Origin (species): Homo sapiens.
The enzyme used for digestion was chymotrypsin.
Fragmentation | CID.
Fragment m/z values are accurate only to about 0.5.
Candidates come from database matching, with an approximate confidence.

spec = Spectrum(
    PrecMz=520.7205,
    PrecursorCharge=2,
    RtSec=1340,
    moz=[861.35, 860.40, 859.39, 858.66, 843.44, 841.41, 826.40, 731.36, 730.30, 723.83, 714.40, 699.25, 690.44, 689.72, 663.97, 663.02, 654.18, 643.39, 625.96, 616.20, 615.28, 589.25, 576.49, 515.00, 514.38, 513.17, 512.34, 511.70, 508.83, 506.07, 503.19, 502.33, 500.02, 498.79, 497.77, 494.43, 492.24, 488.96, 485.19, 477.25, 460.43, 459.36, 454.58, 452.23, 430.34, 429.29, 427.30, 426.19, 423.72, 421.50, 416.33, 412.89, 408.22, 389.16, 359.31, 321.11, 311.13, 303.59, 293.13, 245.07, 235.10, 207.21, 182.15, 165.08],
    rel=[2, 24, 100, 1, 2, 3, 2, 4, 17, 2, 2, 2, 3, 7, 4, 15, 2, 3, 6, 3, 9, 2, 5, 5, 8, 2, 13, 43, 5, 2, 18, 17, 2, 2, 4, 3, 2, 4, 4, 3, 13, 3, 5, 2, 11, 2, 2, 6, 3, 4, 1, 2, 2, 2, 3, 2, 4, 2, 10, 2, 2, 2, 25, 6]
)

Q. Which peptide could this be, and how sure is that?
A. VHTNYDEY, near certain

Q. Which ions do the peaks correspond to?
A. 165.08 y1-NH3, 182.15 y1, 293.13 y2-H2O, 311.13 y2, 408.22 y3-H2O, 426.19 y3, 427.30 y3 iso1, 430.34 b7++, 452.23 b4, 511.70 parent-H2O++, 615.28 b5, 616.20 b5 iso1, 730.30 b6, 731.36 b6 iso1, 841.41 b7-H2O, 859.39 b7, 860.40 b7 iso1

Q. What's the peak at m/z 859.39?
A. The signal at m/z 859.39 corresponds to b7, namely the first 7 residues (VHTNYDE), charge 1+.

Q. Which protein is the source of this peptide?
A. Protein AMBP (AMBP, P02760), residues 123 to 130.